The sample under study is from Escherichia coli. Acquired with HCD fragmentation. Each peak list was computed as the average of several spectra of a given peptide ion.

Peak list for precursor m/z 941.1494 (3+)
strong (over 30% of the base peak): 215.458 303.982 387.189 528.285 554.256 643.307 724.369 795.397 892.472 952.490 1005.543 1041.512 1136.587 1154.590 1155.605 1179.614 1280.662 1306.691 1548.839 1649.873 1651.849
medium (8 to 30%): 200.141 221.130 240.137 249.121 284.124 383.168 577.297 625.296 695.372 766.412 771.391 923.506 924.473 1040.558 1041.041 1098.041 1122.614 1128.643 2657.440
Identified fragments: 892.472: y8, 1005.543: y9 +L, 1136.587: y10 +M, 1306.691: y12 +GI, 1548.839: y15 +GGK, 1649.873: y16 +T, 1098.041: y21++, 1154.590: y22++ +I, 766.412: y15-NH3++, 383.168: b4-H2O, 724.369: b7-H2O, 795.397: b8-H2O, 387.189: int. DITG
Candidate peptides:
* GQQSIIDAMDITGGKGIMLGQSNFLAR (prob. 90%)
Molecular formula: C120H201N35O39S2
Intensity explained: 39%
Backbone bonds with an ion: 8 of 26
Residues the ladder does not order: G1-I5, D7-I11, G13-K15, G16-I17, G20-R27